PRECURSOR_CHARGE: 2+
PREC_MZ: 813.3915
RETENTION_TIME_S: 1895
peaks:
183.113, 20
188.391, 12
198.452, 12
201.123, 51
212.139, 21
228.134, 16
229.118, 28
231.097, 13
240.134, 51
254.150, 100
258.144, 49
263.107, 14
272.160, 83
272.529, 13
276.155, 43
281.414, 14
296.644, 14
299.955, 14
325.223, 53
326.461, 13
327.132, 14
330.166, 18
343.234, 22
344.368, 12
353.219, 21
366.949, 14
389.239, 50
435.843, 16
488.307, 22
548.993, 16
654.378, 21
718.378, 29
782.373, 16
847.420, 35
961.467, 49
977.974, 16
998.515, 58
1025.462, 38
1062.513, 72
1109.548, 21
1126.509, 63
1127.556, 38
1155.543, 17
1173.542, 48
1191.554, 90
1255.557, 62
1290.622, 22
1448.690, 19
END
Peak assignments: y2 (276.155), y3 (389.239), y4 (488.307), y6 (782.373), y8 (1025.462), y9 (1126.509), y10 (1255.557), b3 (272.160), y2-H2O (258.144), y6-CH4SO (718.378), y7-CH4SO (847.420), y8-CH4SO (961.467), y9-CH4SO (1062.513), y10-CH4SO (1191.554), y11-CH4SO (1290.622), y13-CH4SO (1448.690), b3-H2O (254.150), b4-H2O (353.219), b11-CH4SO (1173.542), int. TVE (330.166)
Leading candidate: IGTVETNEM(ox)M(ox)VIEK - 0.99
Modified residues: oxidation on M9 and oxidation on M10
Precursor error: -0.2 ppm
Explained intensity: 60%
Bonds covered: 8 of 13
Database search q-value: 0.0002
Protein: Anthranilate synthase component 1 (trpE, Q8KCH3)
Residues: 366-379
Organism: Chlorobaculum tepidum
Precursor neutral mass: 1624.768 Da

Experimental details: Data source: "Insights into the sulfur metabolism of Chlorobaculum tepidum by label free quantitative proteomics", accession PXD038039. Sampled organism(s): Chlorobaculum tepidum TLS. Experimental condition: material: extracellular sulfur globules; time: 20 hours post incubation. Digestion was done with trypsin. Fragmentation technique: HCD.